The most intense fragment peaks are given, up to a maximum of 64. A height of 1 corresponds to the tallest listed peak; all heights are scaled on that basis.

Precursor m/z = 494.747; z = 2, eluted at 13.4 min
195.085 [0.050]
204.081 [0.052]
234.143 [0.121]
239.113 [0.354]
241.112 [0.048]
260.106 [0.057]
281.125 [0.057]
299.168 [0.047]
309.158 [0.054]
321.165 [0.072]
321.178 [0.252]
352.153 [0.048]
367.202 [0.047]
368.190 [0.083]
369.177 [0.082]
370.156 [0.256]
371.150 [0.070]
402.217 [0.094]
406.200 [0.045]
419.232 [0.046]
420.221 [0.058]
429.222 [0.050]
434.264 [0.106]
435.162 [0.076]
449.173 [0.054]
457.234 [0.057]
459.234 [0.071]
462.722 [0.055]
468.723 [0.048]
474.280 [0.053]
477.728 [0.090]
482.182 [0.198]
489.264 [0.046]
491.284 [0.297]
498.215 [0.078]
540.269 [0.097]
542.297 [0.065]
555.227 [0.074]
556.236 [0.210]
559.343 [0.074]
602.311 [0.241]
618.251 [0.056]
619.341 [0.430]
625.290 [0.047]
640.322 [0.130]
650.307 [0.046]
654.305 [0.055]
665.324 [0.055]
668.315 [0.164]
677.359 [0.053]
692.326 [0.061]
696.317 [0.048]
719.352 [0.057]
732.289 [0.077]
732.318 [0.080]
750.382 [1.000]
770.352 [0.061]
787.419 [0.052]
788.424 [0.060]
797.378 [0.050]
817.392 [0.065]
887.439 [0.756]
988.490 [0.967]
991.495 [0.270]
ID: THMQGLSSK (0.99)
Formula: C40H69N13O14S | Calculated mass: 987.4808 Da | Cleavages seen: 7 of 8 | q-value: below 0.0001 | Protein's organism: Caulobacter vibrioides | Measured neutral mass: 987.479 Da | Residues whose order the peaks leave open: S8-K9
Labelled peaks: 234.143 = y2, 321.178 = y3, 434.264 = y4, 491.284 = y5, 619.341 = y6, 750.382 = y7, 887.439 = y8, 239.113 = b2, 370.156 = b3, 498.215 = b4, 555.227 = b5, 668.315 = b6, 602.311 = y6-NH3, 650.307 = b6-H2O, 369.177 = b7-H2O(2+), 640.322 = a6, 988.490 = prec, 260.106 = int. MQ

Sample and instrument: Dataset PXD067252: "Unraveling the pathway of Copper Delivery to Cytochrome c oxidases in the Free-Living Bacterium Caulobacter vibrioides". This sample is of Caulobacter vibrioides NA1000 origin. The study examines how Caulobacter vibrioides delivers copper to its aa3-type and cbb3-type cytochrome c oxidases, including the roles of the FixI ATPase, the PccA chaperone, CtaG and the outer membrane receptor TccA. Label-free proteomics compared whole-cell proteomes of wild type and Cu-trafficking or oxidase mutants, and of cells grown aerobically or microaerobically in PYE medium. Sample conditions: strain: NA1000; material: whole cells. Digestion was done with trypsin. MS used: timsTOF Pro.